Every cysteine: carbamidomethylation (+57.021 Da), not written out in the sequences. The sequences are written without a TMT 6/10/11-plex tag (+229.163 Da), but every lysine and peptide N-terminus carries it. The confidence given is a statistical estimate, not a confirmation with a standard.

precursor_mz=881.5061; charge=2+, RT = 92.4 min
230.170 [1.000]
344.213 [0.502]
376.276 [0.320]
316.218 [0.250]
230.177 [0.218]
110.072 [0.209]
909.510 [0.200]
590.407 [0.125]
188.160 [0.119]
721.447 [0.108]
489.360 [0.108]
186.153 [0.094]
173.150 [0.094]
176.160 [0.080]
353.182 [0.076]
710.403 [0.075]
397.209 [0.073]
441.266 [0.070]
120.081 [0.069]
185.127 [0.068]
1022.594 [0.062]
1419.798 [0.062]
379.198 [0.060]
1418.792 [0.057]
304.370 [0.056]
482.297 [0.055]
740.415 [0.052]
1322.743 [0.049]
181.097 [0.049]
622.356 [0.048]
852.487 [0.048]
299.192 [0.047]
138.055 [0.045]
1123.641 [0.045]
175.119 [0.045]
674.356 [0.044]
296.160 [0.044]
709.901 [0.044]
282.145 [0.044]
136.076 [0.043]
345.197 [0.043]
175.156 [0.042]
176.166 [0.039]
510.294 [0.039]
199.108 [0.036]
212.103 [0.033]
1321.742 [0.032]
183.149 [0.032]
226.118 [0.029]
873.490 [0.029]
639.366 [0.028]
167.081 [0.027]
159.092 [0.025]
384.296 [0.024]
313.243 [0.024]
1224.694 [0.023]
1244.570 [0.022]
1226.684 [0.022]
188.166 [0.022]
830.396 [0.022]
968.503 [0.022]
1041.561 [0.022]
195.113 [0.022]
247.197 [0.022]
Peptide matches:
- NPPTTIGMMTLK	firm
Elemental formula: C72[13C]8H138N16[15N]2O21S2; Theoretical neutral mass: 1760.9934 Da; Precursor error: +2.4 ppm; Explained intensity: 62%; Backbone bonds with an ion: 11 of 11; Protein: Telomeric repeat-binding factor 2 (TERF2, Q15554); Protein's organism: Homo sapiens; Precursor neutral mass: 1760.998 Da
Annotated peaks: 230.170 tag ion, 296.160 int. PPT, 316.218 a1, 344.213 b1, 376.276 y1, 397.209 int. PPTT, 441.266 b2, 489.360 y2, 510.294 int. PPTTI, 590.407 y3, 639.366 b4, 709.901 y11^2, 710.403 y11^2 isotope, 721.447 y4, 740.415 b5, 852.487 y5, 909.510 y6, 1022.594 y7, 1041.561 b8, 1123.641 y8, 1224.694 y9, 1321.742 y10, 1322.743 y10 isotope, 1418.792 y11, 1419.798 y11 isotope

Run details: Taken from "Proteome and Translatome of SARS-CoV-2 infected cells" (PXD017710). Organism: Homo sapiens. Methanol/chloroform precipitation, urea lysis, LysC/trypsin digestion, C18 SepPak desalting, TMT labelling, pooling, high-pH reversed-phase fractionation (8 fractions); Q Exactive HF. The sample: run type: fraction series; material: cells; fraction: 7. The protease used was trypsin. Recorded with HCD fragmentation (instrument: Q Exactive HF).